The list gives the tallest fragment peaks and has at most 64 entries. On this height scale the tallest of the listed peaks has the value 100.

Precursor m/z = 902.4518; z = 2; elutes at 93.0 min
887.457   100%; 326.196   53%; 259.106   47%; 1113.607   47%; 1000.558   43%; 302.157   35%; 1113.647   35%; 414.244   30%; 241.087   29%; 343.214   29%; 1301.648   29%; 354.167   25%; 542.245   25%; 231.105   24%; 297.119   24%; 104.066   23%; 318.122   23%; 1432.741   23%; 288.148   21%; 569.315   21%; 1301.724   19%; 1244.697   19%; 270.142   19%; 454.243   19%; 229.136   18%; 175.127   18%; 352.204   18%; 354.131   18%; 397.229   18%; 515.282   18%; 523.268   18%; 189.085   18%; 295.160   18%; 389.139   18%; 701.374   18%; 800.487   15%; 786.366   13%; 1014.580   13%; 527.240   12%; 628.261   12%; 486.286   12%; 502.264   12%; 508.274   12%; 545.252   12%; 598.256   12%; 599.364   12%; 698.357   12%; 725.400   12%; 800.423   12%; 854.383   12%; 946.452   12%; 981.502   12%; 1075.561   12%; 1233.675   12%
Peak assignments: 343.214 = y3; 414.244 = y4; 701.374 = y6; 887.457 = y8; 1000.558 = y9; 1113.647 = y10; 1244.697 = y11; 1301.724 = y12; 1432.741 = y13; 354.167 = b3-H2O; 786.366 = b7-H2O
Peptide matches:
#1 EELMGMLLSVWTAPAR (99%)
Mods: none
Molecular formula: C80H130N20O23S2
Calculated monoisotopic mass: 1802.9059 Da
Precursor error: -9.3 ppm
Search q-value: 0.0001
Species: Helicobacter pylori

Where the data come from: Experimental condition: organism: Helicobacter pylori. Protein cleavage by trypsin.